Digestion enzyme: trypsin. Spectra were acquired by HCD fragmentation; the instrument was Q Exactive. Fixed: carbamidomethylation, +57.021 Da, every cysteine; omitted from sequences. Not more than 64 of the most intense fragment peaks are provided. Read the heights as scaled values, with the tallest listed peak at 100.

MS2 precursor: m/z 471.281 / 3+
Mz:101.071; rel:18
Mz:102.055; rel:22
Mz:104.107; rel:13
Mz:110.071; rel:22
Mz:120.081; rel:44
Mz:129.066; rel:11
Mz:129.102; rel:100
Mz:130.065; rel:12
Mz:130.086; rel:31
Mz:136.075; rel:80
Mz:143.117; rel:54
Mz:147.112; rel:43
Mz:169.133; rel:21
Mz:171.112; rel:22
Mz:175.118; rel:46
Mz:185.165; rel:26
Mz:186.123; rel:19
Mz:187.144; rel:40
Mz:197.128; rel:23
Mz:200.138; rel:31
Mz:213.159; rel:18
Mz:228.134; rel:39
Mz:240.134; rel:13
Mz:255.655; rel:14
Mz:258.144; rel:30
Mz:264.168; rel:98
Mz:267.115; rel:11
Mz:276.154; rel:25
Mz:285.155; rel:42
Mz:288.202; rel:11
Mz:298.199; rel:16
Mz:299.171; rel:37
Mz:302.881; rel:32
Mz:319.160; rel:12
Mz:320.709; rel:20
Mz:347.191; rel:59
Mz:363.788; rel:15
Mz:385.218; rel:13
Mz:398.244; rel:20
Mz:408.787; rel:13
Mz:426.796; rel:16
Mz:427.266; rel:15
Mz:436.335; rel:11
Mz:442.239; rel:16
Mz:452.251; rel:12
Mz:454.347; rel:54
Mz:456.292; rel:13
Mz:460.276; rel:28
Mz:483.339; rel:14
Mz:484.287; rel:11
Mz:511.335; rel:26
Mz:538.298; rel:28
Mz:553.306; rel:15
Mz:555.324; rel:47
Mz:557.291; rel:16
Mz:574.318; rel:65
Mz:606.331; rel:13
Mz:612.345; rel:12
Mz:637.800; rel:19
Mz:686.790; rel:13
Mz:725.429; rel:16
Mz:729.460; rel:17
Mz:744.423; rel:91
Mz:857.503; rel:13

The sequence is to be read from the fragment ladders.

Since the precursor at m/z 471.281 has charge 3+, its neutral mass is 1410.821 Da.

The y-ion series, read from the C-terminus, with a start of 19.018 (water plus a proton):
y1 147.112: +128.094 = K
y2 276.154: +129.042 = E
y3 347.191: +71.037 = A
y4 460.276: +113.085 = L/I
y5 574.318: +114.042 = N
y7 744.423: +170.105 = a gap, perhaps A + V, or G + L/I
y8 857.503: +113.080 = L/I
Intact peptide (MH+) less the final y ion: 554.33 = a gap that this step does not resolve

We read the b series from the N-terminus, starting from a proton (1.007):
b? 129.066: +128.059 = a gap, perhaps Q, or A + G
b? 385.218: +256.152 = a gap, perhaps K + Q
b? 442.239: +57.021 = G
b? 555.324: +113.085 = L/I
b? 725.429: +170.105 = a gap, perhaps A + V, or G + L/I

Across the two ladders, b 725.429 to the complement of y 744.423: 57.02 = G
Across the two ladders, b 725.429 to the complement of y 574.318: 113.09 = L/I

From these steps alone: <128.059><256.152>GLLGLNLAEK. Read L as L or I.

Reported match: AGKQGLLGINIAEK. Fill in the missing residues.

The gap of 128.059 is AG, calculated 128.059.
The gap of 256.152 is KQ, calculated 256.154.
Its calculated mass is 1410.819 Da, and the precursor gives 1410.821.

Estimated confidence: 0.99
Annotation:
- y1, 147.11
- y2, 276.15
- y3, 347.19
- y4, 460.28
- y5, 574.32
- y7, 744.42
- y8, 857.50
- b2, 129.07
- b4, 385.22
- b5, 442.24
- b6, 555.32
- b8, 725.43
- y1-H2O, 129.10
- y1-NH3, 130.09
- y2-H2O, 258.14
- y5-NH3, 557.29
- b3-NH3, 240.13
- b3-H2O^2, 120.08
- b6-NH3, 538.30
- a2, 101.07
- GIN internal, 285.16
- QGL internal, 299.17
- KQGL internal, 427.27
- Imm-E, 102.06